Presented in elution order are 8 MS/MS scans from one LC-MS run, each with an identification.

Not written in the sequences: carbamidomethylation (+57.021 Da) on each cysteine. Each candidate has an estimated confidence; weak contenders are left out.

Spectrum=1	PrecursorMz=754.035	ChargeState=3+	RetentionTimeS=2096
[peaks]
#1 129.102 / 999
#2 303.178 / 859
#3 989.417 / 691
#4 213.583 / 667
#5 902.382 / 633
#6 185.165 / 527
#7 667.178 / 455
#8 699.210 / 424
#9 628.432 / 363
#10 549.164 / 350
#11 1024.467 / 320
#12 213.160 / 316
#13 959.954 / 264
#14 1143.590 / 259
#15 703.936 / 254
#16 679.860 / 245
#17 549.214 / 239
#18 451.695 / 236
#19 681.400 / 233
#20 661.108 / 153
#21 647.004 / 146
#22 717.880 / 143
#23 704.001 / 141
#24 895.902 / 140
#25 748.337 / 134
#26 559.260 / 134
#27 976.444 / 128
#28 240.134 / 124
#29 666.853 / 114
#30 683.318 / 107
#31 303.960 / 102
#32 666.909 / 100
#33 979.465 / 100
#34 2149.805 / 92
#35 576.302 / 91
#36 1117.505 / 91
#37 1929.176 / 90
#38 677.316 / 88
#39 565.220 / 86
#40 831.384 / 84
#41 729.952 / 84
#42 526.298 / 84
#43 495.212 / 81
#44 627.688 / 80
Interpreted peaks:
- 303.18: y2
- 989.42: y8
- 902.38: y7
- 185.17: a2
- 1024.47: y17^2
- 213.16: b2
- 959.95: y16^2
- 1143.59: b10
- 679.86: b12^2
- 451.70: y7^2
- 895.90: y15^2
- 559.26: y9^2
- 683.32: y17^3
- 979.47: b17^2
- 1117.51: y9
- 831.38: y14^2
- 495.21: y8^2
Call: LVEKESQESLKSPEEEDQR [90%]
Intensity explained: 46%; Precursor neutral mass: 2259.083 Da

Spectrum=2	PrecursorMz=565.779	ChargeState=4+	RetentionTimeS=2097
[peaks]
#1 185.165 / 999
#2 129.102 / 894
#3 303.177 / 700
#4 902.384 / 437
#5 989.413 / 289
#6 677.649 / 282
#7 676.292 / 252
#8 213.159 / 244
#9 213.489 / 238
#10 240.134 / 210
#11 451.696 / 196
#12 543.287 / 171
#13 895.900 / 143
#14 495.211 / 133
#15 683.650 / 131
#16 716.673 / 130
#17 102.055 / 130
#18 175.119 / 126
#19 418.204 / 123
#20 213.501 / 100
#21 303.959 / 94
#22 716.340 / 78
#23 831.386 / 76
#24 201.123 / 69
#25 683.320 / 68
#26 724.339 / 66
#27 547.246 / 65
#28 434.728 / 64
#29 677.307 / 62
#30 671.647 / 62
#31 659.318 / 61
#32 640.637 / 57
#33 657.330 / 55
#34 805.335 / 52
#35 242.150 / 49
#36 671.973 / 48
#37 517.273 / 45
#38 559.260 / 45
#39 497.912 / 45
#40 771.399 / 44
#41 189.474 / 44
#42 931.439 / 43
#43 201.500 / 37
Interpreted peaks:
- 185.17: a2
- 303.18: y2
- 902.38: y7
- 989.41: y8
- 676.29: y5
- 213.16: b2
- 451.70: y7^2
- 895.90: y15^2
- 495.21: y8^2
- 683.65: y17^3 isotope
- 716.67: y18^3 isotope
- 102.06: imm E
- 175.12: y1
- 418.20: y3
- 716.34: y18^3
- 831.39: y14^2
- 201.12: internal SL
- 683.32: y17^3
- 547.25: y4
- 659.32: y11^2
- 805.34: y6
- 559.26: y9^2
Call: LVEKESQESLKSPEEEDQR [99%]
Intensity explained: 63%; Precursor neutral mass: 2259.087 Da

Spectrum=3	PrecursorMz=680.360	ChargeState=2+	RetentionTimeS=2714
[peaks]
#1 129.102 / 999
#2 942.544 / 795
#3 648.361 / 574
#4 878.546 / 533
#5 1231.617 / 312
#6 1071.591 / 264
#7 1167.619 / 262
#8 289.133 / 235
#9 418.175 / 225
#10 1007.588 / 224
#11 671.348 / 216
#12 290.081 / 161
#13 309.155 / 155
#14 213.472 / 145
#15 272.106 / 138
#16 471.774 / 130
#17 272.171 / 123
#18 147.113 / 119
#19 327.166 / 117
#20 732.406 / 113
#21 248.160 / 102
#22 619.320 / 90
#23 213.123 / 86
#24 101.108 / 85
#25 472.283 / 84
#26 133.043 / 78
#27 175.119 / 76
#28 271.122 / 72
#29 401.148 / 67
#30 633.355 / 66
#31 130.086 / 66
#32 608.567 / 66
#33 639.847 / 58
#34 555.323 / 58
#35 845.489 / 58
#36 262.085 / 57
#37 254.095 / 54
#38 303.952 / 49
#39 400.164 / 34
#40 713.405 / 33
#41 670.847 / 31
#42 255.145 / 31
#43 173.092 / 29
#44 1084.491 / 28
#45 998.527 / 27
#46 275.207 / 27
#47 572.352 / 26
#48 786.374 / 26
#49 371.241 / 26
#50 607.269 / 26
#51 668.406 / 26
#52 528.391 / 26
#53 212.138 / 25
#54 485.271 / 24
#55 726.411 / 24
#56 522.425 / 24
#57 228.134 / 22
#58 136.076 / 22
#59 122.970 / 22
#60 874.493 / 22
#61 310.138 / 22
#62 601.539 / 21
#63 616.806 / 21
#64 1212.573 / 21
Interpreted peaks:
- 942.54: y8
- 648.36: precursor-64^2
- 878.55: y8-64
- 1231.62: y10
- 1071.59: y9
- 1167.62: y10-64
- 289.13: b2
- 418.18: b3
- 1007.59: y9-64
- 671.35: precursor-18^2
- 290.08: internal CE
- 272.11: b2-17
- 471.77: y8^2
- 272.17: y2
- 732.41: y6
- 619.32: y5
- 101.11: a1
- 472.28: y4
- 133.04: imm C(cam)
- 175.12: y1
- 271.12: b2-18
- 401.15: b3-17
- 555.32: y5-64
- 845.49: y7
- 262.09: internal CE-28
- 400.16: b3-18
- 255.15: y2-17
- 371.24: y3
- 668.41: y6-64
Call: KCEPIIM[Oxidation]TVPR [99%]
Intensity explained: 66%; Precursor neutral mass: 1358.705 Da

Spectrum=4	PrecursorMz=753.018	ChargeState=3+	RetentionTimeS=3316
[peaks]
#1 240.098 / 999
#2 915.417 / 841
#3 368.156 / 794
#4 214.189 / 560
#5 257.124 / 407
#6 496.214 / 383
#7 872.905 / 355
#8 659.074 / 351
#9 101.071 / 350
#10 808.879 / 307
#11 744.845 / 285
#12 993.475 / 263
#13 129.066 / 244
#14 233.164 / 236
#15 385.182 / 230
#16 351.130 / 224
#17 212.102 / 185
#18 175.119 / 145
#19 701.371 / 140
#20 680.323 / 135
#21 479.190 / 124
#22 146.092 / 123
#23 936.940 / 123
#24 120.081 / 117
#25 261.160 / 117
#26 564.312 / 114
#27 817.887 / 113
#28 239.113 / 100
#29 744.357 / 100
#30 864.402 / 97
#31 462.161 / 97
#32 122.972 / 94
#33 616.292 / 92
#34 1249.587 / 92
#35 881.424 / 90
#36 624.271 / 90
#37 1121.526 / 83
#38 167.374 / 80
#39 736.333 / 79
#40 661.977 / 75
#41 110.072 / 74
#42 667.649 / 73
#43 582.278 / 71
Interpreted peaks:
- 240.10: b2
- 368.16: b3
- 257.12: internal QQ
- 496.21: b4
- 872.91: y13-17^2
- 101.07: imm Q
- 808.88: y12-17^2
- 744.85: y11-17^2
- 993.48: y7
- 233.16: internal LF-28
- 385.18: internal QQQ
- 351.13: b3-17
- 212.10: a2
- 175.12: y1
- 701.37: y5
- 680.32: y10-18^2
- 479.19: b4-17
- 936.94: y14-17^2
- 120.08: imm F
- 261.16: internal LF
- 564.31: y4
- 744.36: y11-18^2
- 616.29: y9-18^2
- 1249.59: y9
- 881.42: y13^2
- 624.27: b5
- 1121.53: y8
- 110.07: imm H
Call: [Gln->pyro-Glu]-QQQQQQQQQQEYHELFR [99%]
Intensity explained: 69%; Precursor neutral mass: 2256.032 Da

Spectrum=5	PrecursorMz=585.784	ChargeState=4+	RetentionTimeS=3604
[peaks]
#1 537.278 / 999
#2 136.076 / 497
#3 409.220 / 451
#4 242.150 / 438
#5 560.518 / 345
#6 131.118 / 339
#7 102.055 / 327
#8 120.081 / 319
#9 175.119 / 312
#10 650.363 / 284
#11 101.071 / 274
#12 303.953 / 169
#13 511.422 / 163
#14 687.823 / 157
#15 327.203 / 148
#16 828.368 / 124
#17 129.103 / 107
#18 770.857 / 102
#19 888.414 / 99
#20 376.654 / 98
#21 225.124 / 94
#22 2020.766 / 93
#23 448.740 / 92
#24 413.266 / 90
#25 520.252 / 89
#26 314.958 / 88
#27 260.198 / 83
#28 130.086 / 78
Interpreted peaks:
- 537.28: y4
- 409.22: y3
- 242.15: b2
- 102.06: imm E
- 120.08: imm F
- 175.12: y1
- 650.36: y5
- 101.07: imm Q
- 888.41: b7
- 225.12: b2-17
- 520.25: y4-17
Call: LQEEM[Oxidation]LQREEAESTLQSFR [90%]
Intensity explained: 57%; Precursor neutral mass: 2339.107 Da

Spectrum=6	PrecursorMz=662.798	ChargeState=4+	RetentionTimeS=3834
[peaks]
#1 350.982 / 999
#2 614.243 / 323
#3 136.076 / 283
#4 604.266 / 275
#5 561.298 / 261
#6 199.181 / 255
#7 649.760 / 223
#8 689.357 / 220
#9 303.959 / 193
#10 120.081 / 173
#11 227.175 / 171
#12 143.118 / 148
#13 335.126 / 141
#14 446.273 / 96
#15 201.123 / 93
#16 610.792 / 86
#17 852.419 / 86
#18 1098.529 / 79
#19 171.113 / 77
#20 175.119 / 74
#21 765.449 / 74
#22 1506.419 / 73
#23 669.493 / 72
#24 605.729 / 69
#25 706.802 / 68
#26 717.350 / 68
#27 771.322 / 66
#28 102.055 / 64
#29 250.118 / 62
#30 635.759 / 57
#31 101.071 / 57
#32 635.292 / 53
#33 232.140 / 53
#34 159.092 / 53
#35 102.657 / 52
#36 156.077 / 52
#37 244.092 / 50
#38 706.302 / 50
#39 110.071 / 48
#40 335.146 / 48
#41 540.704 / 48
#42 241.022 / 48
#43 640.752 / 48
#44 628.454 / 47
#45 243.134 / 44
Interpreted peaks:
- 614.24: b9^2
- 136.08: imm Y
- 561.30: y5
- 649.76: b10^2
- 689.36: y6
- 120.08: imm F
- 446.27: y4
- 852.42: y7
- 175.12: y1
- 605.73: b9-17^2
- 706.80: b11^2 isotope
- 102.06: imm E
- 101.07: a1
- 232.14: y2
- 706.30: b11^2
- 540.70: b8^2
- 640.75: b10-18^2
Call: QM[Oxidation]REM[Oxidation]EENFALEAANYQDTIGR [90%]
Intensity explained: 39%; Precursor neutral mass: 2647.163 Da

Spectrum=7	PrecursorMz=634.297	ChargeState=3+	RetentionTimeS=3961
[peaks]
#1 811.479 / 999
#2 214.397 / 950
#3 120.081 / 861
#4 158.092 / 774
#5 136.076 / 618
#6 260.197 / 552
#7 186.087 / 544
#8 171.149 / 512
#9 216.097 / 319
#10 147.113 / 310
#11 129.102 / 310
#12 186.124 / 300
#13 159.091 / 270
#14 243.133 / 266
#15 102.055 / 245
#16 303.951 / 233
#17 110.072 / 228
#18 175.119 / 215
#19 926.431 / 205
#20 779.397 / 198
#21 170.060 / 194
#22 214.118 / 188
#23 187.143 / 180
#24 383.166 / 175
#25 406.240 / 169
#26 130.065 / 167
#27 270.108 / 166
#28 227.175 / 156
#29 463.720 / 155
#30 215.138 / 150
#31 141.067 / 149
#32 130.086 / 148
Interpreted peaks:
- 120.08: imm F
- 158.09: a2
- 260.20: y2
- 186.09: b2
- 147.11: y1
- 129.10: y1-18
- 102.06: imm E
- 926.43: y8
- 779.40: y7
- 383.17: b4-18
- 270.11: b3-17
- 463.72: y8^2
- 130.09: y1-17
Call: NATNVEQAFM[Oxidation]TM[Oxidation]AAEIK [85%]; alternatively NATNVEQSFMTM[Oxidation]AAEIK [5%]
Intensity explained: 43%; Precursor neutral mass: 1899.869 Da

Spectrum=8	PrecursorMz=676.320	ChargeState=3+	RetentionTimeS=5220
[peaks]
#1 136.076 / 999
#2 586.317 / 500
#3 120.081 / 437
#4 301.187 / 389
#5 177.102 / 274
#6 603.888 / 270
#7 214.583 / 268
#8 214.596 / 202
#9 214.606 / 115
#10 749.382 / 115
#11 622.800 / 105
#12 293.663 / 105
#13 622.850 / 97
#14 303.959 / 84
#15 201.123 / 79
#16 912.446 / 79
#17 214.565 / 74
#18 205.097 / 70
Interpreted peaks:
- 136.08: imm Y
- 586.32: y6
- 120.08: imm F
- 301.19: y3
- 177.10: a2
- 749.38: y7
- 293.66: y6^2
- 912.45: y8
- 205.10: b2
Call: GFLDGVYSFEYYPSTPGK [90%]
Intensity explained: 70%; Precursor neutral mass: 2025.938 Da

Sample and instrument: Sample from Mus musculus. Conditions of this sample: strain: mHippoE-2; material: hippocampal cell line lysate; extract: RNA pulldown, streptavidin-agarose, biotin elution. The protease used was trypsin. The mass spectrometer used for acquisition was Q Exactive HF.